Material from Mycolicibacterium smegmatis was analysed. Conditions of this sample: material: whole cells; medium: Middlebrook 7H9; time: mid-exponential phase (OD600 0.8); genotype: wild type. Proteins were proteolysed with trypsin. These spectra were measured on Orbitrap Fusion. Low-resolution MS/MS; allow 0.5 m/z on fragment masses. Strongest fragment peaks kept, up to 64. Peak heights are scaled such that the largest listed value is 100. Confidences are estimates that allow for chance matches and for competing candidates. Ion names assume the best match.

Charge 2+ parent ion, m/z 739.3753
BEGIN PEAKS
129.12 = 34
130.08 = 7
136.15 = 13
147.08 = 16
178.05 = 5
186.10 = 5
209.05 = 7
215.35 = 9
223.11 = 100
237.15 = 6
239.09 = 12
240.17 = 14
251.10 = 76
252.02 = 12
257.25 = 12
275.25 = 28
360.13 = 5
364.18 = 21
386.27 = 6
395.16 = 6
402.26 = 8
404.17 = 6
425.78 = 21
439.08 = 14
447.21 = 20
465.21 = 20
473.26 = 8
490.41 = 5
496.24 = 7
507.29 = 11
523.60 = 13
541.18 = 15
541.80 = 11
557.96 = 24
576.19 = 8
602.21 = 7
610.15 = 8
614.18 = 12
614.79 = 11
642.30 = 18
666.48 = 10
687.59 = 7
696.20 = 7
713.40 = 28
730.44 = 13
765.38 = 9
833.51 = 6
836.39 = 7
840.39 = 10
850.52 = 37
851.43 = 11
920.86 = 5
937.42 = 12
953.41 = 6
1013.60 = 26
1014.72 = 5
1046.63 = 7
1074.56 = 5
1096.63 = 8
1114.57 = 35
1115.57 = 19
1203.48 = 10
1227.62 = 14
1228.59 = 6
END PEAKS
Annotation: [(147.08, "y1 +K"), (275.25, "y2 +K"), (404.17, "y3 +E"), (541.18, "y4 +H"), (642.30, "y5 +T"), (713.40, "y6 +A"), (850.52, "y7 +H"), (425.78, "y7²⁺"), (1013.60, "y8 +Y"), (507.29, "y8²⁺"), (1114.57, "y9 +T"), (557.96, "y9²⁺"), (1227.62, "y10 +L"), (614.79, "y10²⁺"), (251.10, "b2 +SY"), (364.18, "b3 +L"), (465.21, "b4 +T"), (765.38, "b6 +YH"), (836.39, "b7 +A"), (937.42, "b8 +T"), (1074.56, "b9 +H"), (1203.48, "b10 +E"), (666.48, "b11²⁺ +K"), (129.12, "y1-H2O"), (257.25, "y2-H2O"), (386.27, "y3-H2O"), (833.51, "y7-NH3"), (1096.63, "y9-H2O"), (447.21, "b4-H2O"), (223.11, "a2"), (730.44, "prec-H2O²⁺"), (136.15, "Y immonium"), (851.43, "y7 isotope"), (1014.72, "y8 isotope"), (1115.57, "y9 isotope"), (1228.59, "y10 isotope")]
Proposed peptide: SYLTYHATHEKK (confidence 99%)
Mods: none
Calculated mass: 1476.7361 Da
Share of listed intensity explained: 76%
Cleavages seen: 10 of 11
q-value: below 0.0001
Organism: Mycolicibacterium smegmatis
Observed mass: 1476.736 Da
Order not fixed by the main ion series: S1-Y2